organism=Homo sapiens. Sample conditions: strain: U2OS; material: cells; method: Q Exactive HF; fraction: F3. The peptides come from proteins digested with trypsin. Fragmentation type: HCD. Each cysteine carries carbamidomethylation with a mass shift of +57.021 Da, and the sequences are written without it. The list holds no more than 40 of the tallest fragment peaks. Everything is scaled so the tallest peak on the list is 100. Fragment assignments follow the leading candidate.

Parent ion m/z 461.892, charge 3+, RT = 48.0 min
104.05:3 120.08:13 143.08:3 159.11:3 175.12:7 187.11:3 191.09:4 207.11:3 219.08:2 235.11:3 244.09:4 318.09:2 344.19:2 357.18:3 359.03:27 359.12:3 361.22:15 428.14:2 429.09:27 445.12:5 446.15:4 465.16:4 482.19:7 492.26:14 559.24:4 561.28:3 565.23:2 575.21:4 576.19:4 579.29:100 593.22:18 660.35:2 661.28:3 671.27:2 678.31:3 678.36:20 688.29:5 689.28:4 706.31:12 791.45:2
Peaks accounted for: y1 = 175.12; y3 = 361.22; y4 = 492.26; y5 = 579.29; y6 = 678.36; y7 = 791.45; b2 = 235.11; b4 = 465.16; b5 = 593.22; b6 = 706.31; y3-NH3 = 344.19; y5-H2O = 561.28; y6-H2O = 660.35; b5-H2O = 575.21; b5-NH3 = 576.19; b6-H2O = 688.29; b6-NH3 = 689.28; a2 = 207.11; a5 = 565.23; a6 = 678.31; int. VS-CO = 159.11; int. VS = 187.11; int. SM-CO = 191.09; int. SM = 219.08; int. DQ = 244.09; int. SDD = 318.09; int. DQL = 357.18; int. DDQ = 359.12; int. SDDQ = 446.15; M immonium = 104.05; F immonium = 120.08
Ranking:
1. FSDDQLVSMSVR 99%
Molecular formula: C58H94N16O21S | Monoisotopic mass: 1382.6500 Da | Backbone bonds with an ion: 8 of 11